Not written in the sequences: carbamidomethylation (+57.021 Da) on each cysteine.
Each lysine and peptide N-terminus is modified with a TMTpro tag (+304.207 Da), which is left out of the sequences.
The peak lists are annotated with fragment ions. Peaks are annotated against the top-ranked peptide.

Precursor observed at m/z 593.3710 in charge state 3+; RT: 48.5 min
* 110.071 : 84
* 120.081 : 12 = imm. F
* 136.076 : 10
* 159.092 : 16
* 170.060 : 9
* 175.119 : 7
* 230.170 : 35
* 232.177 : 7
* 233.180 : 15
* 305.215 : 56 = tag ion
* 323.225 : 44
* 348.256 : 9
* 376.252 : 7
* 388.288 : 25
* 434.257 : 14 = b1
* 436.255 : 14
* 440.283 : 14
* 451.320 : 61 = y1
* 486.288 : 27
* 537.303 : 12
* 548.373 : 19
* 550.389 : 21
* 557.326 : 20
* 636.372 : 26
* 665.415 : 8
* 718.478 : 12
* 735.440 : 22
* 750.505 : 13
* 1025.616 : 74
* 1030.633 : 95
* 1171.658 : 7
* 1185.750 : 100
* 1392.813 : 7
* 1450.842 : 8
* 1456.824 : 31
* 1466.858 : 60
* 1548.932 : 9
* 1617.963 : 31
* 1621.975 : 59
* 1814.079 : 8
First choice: ESFLNKK [fairly high]
Mass error: -0.4 ppm
Share of listed intensity explained: 13%
Bond coverage: 2 of 6
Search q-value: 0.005
Protein match: ERC protein 2 (Erc2, Q8K3M6)
Taxon: Rattus norvegicus

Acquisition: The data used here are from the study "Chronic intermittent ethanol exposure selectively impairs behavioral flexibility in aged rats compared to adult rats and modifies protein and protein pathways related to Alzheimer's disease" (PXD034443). This one is from Rattus norvegicus. Experimental condition: material: hippocampus; time: young adult (8 weeks old at start); tmt mix: ethanol gavage and water gavage rats; fraction: 16. Protein digestion was performed with trypsin. The measurements were made on Q Exactive HF.